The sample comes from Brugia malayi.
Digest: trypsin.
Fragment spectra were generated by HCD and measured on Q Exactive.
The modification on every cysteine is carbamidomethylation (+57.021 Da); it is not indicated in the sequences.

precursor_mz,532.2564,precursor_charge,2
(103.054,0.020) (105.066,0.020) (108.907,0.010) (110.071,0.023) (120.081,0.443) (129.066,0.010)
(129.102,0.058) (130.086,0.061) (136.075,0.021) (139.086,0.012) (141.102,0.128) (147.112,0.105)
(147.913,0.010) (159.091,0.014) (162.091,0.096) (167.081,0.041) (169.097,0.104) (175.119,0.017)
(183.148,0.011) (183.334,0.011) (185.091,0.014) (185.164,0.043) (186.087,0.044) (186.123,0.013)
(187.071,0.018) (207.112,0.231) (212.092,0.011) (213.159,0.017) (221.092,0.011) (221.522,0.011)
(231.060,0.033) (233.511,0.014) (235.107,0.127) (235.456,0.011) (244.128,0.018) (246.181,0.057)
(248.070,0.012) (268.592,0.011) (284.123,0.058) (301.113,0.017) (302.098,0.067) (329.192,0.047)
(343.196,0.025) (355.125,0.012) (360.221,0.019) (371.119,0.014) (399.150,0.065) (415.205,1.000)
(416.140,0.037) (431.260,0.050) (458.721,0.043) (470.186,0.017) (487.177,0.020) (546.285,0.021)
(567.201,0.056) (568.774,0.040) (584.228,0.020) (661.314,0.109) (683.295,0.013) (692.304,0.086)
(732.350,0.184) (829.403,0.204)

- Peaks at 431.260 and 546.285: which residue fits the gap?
  The peaks are 115.025 apart, matching aspartate (D) with residue mass 115.027.

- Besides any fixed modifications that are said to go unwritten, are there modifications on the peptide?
  None.

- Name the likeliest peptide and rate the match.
  FSPADDANVK - 0.99

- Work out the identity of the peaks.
  120.081 = imm. F, 129.102 = y1-H2O, 130.086 = y1-NH3, 141.102 = int. PA-CO, 147.112 = y1, 167.081 = int. SP-H2O, 169.097 = int. PA, 185.091 = int. SP, 186.087 = int. AN, 187.071 = int. AD, 207.112 = a2, 231.060 = int. DD, 235.107 = b2, 246.181 = y2, 284.123 = int. PAD, 301.113 = int. DAN, 302.098 = int. ADD, 343.196 = y3-NH3, 360.221 = y3, 399.150 = int. PADD, 415.205 = y8(2+), 416.140 = int. DDAN, 431.260 = y4, 458.721 = y9(2+), 470.186 = int. PADDA, 546.285 = y5, 584.228 = int. PADDAN, 661.314 = y6, 732.350 = y7, 829.403 = y8

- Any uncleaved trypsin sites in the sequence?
  No, none.

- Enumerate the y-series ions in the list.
  y1, y2, y3, y4, y5, y6, y7, y8 and y9.

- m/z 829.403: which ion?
  The ion y8 gives the peak at m/z 829.403; it corresponds to the last 8 residues (PADDANVK), charge 1+.